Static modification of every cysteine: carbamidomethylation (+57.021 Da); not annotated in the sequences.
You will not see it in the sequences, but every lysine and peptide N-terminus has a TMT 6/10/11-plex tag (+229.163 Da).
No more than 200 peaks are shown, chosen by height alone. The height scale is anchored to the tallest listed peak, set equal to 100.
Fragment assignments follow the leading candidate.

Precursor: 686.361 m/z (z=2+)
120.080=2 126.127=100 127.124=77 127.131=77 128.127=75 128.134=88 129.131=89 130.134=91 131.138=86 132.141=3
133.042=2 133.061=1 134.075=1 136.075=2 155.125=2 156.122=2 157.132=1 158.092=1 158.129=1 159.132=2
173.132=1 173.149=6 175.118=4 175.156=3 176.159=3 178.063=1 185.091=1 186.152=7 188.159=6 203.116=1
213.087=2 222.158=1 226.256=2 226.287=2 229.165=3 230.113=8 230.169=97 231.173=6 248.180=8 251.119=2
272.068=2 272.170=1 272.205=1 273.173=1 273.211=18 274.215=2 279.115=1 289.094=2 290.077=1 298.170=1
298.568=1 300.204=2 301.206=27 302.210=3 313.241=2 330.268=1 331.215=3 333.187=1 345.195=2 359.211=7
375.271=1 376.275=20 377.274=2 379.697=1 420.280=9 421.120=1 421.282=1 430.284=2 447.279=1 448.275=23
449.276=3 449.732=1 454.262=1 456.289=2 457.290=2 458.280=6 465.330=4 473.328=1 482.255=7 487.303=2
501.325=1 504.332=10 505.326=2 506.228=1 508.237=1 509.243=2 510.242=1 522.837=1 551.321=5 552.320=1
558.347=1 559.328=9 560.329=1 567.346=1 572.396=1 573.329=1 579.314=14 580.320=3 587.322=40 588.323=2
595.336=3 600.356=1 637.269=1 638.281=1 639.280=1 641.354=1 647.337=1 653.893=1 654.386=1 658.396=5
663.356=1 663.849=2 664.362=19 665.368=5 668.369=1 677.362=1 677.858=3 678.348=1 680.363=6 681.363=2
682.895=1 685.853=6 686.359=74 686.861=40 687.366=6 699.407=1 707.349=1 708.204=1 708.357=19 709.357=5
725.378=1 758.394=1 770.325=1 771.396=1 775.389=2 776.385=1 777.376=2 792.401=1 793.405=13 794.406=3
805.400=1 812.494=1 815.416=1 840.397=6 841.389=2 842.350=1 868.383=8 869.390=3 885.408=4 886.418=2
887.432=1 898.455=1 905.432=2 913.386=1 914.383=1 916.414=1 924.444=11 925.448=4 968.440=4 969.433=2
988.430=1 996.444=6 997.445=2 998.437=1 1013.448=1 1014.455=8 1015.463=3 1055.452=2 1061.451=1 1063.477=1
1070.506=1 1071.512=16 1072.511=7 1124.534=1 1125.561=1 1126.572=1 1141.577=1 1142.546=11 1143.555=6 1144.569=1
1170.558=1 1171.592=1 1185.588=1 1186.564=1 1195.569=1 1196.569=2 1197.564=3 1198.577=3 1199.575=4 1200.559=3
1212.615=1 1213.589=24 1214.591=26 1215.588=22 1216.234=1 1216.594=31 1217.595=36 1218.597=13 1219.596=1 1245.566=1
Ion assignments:
y1 +K 376.28
y2 +Q 504.33
y3 +C 664.36
y4 +E 793.41
y5 +M 924.44
y6 +F 1071.51
b1 +A 301.21
b2 +F 448.28
b3 +M 579.31
b4 +E 708.36
b5 +C 868.38
b6 +Q 996.44
y2-NH3 487.30
y3-NH3 647.34
y4-H2O 775.39
a1 273.21
a2 420.28
a3 551.32
a4 680.36
a5 840.40
precursor++ 686.36
int MEC 421.12
immonium F 120.08
immonium C(cam) 133.04
cleaved tag 230.17
reporter ion 126.13
reporter ion 127.12
reporter ion 127.13
reporter ion 128.13
reporter ion 128.13
reporter ion 129.13
reporter ion 130.13
reporter ion 131.14
reporter ion isotope 132.14
cleaved tag isotope 231.17
a1 isotope 274.22
b1 isotope 302.21
y1 isotope 377.27
a2 isotope 421.28
b2 isotope 449.28
a3 isotope 552.32
b3 isotope 580.32
y3 isotope 665.37
a4 isotope 681.36
precursor++ isotope 686.86
precursor++ 2nd isotope 687.37
b4 isotope 709.36
y4-H2O isotope 776.39
y4 isotope 794.41
b5 isotope 869.39
y5 isotope 925.45
b6 isotope 997.45
y6 isotope 1072.51
Top hit: AFMECQK (confidence 99%)
Explained intensity: 72%
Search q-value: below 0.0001
Source protein: General transcription factor 3C polypeptide 1 (GTF3C1, Q12789)
Measured neutral mass: 1370.707 Da

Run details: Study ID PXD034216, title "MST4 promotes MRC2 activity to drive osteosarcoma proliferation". Sampled organism(s): Homo sapiens. The sample: strain: SaOS-2; material: osteosarcoma cells; tmt mix: MST4 overexpression and empty vector control, three replicates each. The protease here was trypsin. The mass spectrometer used was Orbitrap Fusion, with HCD as the fragmentation method.